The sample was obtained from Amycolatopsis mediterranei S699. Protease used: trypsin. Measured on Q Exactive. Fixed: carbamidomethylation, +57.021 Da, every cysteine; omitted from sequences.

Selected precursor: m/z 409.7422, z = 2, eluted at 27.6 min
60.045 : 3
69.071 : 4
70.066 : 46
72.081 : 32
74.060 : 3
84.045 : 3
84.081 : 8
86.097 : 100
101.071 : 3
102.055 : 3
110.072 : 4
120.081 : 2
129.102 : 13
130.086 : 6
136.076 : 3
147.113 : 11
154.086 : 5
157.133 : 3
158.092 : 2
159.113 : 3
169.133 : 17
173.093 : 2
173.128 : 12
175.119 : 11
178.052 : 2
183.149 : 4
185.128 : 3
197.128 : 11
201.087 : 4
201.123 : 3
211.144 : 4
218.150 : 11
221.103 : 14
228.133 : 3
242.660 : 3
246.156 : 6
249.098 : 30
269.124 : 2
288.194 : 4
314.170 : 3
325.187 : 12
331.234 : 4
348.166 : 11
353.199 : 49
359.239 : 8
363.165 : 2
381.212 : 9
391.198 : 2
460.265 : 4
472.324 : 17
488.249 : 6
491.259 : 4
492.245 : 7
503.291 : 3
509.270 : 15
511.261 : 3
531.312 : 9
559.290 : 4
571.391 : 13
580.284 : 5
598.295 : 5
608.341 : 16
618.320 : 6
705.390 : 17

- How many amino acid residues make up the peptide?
  It contains 7 residues.

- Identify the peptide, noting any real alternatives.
  IPVQYAK (99%)

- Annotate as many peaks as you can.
  immonium L/I 86.097
y6 2+ 353.199
immonium P 70.066
immonium V 72.081
y6 705.390
internal PV-CO 169.133
y5 608.341
y4 509.270
y1-H2O 129.102
internal PVQ 325.187
internal PV 197.128
y1 147.113
y2 218.150
y3 381.212
immonium K-NH3 84.081
y4-NH3 492.245
y1-NH3 130.086
internal PVQY 488.249
y4-H2O 491.259
b2 211.144
a2 183.149
internal PVQYA 559.290
internal VQ 228.133
y2-NH3 201.123
immonium Q 101.071
immonium Y 136.076
immonium Q-NH3 84.045
internal QYA 363.165
internal VQY 391.198

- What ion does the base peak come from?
  Ion: immonium L/I. m/z: 86.097. Corresponds to the immonium ion of leucine or isoleucine.

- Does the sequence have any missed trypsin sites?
  Missed sites: 0.